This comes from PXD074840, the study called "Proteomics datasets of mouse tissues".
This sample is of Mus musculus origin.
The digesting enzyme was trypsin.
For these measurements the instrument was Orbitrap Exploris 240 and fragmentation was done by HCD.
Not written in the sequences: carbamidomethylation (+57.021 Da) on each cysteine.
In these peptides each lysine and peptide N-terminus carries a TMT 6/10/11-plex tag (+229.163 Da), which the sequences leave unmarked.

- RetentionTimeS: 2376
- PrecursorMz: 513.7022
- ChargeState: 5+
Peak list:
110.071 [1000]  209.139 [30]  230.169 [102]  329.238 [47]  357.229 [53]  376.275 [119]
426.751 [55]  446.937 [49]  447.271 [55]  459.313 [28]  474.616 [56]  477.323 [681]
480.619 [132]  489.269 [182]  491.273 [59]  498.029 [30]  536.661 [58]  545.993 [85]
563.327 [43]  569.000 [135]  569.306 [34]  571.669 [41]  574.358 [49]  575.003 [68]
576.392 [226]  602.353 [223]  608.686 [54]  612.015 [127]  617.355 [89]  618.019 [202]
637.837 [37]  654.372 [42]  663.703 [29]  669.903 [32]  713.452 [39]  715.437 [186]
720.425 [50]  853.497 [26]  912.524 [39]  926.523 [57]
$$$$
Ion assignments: 110.071 imm(H); 230.169 tag ion; 329.238 b1; 357.229 y4++; 376.275 y1; 426.751 b5++; 446.937 b7+++; 447.271 b7+++ M+1; 459.313 y2-H2O; 477.323 y2; 480.619 b8+++; 489.269 b2; 491.273 b6++; 545.993 b10+++; 563.327 y8++; 571.669 y11+++; 574.358 a3; 575.003 b11+++; 576.392 y3; 602.353 b3; 617.355 y12+++; 618.019 b12+++; 663.703 b13+++; 669.903 b7++; 713.452 y4; 715.437 b4; 720.425 b8++; 926.523 b12++
Proposed peptide: VCLLHEKTPVSEHVTK (prob. 0.99)
Modifications: only the fixed ones
Theoretical neutral mass: 2563.4765 Da
Intensity explained: 86%
Bonds covered: 14 of 15
Source protein: Albumin (Alb, P07724)
Protein positions: 484-499
Protein's organism: Mus musculus
Precursor neutral mass: 2563.475 Da
Order not fixed by the main ion series: P9-V10